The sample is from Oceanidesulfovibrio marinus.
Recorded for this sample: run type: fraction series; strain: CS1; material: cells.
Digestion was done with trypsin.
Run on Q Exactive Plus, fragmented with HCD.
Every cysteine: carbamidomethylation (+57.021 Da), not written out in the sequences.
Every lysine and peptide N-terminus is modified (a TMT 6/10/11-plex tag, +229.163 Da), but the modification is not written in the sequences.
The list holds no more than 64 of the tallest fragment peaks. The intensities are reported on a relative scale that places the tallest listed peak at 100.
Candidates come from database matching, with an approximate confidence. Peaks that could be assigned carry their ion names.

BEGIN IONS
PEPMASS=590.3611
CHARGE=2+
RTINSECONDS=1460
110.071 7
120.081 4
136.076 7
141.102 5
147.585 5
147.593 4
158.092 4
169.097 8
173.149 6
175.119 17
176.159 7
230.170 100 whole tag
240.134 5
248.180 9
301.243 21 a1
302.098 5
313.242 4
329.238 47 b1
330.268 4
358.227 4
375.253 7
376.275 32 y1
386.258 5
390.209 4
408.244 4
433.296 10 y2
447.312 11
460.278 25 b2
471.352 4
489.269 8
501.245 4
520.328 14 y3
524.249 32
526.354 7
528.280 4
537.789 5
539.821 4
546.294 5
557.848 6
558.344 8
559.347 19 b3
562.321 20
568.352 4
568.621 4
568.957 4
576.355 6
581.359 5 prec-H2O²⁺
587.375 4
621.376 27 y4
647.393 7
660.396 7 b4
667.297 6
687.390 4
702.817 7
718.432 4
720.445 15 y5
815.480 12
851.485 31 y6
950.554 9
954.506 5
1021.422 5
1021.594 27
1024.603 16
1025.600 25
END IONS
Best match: VMVTSGK
Confidence: almost certain
Mods: only the fixed ones
Theoretical neutral mass: 1178.7099 Da
Precursor mass error: -1.9 ppm
Explained intensity: 48%
Bond coverage: 6 of 6
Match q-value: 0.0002
Protein: Large ribosomal subunit protein uL24 (rplX, A0A6P1ZGQ6)
Neutral mass: 1178.708 Da